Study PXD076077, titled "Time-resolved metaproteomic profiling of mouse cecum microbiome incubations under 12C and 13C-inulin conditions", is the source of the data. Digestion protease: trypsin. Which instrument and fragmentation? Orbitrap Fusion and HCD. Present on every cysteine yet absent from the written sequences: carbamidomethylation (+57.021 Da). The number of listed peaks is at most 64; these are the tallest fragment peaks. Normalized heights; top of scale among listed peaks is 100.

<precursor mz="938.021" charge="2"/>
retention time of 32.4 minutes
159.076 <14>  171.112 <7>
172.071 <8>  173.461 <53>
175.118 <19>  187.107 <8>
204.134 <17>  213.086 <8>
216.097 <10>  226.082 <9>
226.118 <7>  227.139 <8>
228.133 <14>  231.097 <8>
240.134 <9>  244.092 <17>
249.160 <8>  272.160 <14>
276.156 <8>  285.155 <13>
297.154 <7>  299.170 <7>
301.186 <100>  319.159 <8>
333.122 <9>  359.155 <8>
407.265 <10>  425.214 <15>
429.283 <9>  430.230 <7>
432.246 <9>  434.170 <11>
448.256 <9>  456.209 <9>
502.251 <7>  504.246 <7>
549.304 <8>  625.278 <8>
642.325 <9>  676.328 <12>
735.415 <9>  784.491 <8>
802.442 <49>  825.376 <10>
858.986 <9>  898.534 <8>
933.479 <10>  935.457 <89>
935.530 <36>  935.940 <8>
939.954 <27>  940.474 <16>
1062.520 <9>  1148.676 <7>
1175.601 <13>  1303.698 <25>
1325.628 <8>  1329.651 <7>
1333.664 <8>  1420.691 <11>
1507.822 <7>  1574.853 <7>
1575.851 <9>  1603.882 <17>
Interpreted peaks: 159.076 b2; 187.107 y2-NH3; 204.134 y2; 226.118 internal PAG; 272.160 b3; 301.186 y3; 359.155 internal AGTE; 429.283 y4; 456.209 internal PAGTE; 784.491 y7; 802.442 y15²⁺; 858.986 y16²⁺; 898.534 y8; 1148.676 y10; 1333.664 b13; 1574.853 b15; 1575.851 b15 isotope; 1603.882 y15
Candidates, best first: {"SAIPAGTEIHNIELKPGK": 0.99}
Modified residues: none | Chemical formula: C83H139N23O26 | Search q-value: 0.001 | Observed mass: 1874.027 Da | Termini: one end was not made by the enzyme